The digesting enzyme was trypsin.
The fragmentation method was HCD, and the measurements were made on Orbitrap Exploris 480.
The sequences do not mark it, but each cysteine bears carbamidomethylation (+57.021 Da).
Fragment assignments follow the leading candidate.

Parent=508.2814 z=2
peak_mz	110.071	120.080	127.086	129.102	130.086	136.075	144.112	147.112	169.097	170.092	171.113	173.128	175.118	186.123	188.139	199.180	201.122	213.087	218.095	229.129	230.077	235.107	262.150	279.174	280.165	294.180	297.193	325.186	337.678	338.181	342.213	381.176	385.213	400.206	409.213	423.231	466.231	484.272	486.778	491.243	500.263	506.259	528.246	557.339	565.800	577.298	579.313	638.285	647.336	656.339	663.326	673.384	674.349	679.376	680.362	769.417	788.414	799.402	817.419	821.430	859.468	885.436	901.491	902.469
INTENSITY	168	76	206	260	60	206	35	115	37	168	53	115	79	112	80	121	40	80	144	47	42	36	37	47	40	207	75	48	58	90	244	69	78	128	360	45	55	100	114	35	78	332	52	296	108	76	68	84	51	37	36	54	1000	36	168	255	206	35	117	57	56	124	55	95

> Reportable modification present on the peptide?
Yes. To be listed: carbamylation on K3.

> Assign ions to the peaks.
  147.112 y(1) +K
  294.180 y(2) +F
  506.259 y(4) +PD
  577.298 y(5) +A
  674.349 y(6) +P
  337.678 y(6)^2
  423.231 y(7)^2 +K(+43.01)
  902.469 y(8) +G
  171.113 b(2) +IG
  342.213 b(3) +K(+43.01)
  129.102 y(1)-H2O
  130.086 y(1)-NH3
  656.339 y(6)-H2O
  885.436 y(8)-NH3
  325.186 b(3)-NH3
  381.176 internal PAPD
  528.246 internal PAPDF
  120.080 imm(F)

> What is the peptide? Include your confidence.
IGK(+43.01)PAPDFK
Chance of being right: 0.90

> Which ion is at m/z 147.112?
The peak at m/z 147.112 is y(1): the last residue (K), charge 1+.

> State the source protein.
Peroxiredoxin-2 (PRDX2, P32119), residues 8 to 16.